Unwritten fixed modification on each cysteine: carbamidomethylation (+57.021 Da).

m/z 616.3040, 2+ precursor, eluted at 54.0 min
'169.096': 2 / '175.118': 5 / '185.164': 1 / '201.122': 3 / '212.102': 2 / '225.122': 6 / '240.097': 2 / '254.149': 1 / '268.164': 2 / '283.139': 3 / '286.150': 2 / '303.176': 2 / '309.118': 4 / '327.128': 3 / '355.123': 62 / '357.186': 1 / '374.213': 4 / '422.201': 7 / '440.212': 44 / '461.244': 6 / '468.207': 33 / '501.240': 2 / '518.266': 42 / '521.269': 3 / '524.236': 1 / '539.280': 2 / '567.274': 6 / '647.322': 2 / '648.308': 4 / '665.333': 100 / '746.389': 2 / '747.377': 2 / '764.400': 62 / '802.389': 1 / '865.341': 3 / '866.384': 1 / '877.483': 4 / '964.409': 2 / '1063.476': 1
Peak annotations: y1 (175.118), a3 (212.102), b3 (240.097), y2-NH3 (286.150), y2 (303.176), a4 (327.128), b4 (355.123), y3-NH3 (357.186), y3 (374.213), a5 (440.212), y4 (461.244), b5 (468.207), y5-NH3 (501.240), y5 (518.266), a6 (539.280), b6 (567.274), y6-H2O (647.322), y6-NH3 (648.308), y6 (665.333), y7-H2O (746.389), y7-NH3 (747.377), y7 (764.400), y8 (877.483)
Top hit: [-17.0265]-QGADIVFGSAQR
Confidence in the match: firm, 99%
Other candidates: none
Mods: cyclisation to pyroglutamate on the N-terminus
Theoretical neutral mass: 1230.5993 Da
Precursor mass error: -4.7 ppm
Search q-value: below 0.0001
Measured neutral mass: 1230.593 Da
Order not fixed by the main ion series: Q1-A3

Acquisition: The proteins were cleaved with trypsin. Tandem mass spectra were obtained on Orbitrap Fusion Lumos by means of HCD fragmentation.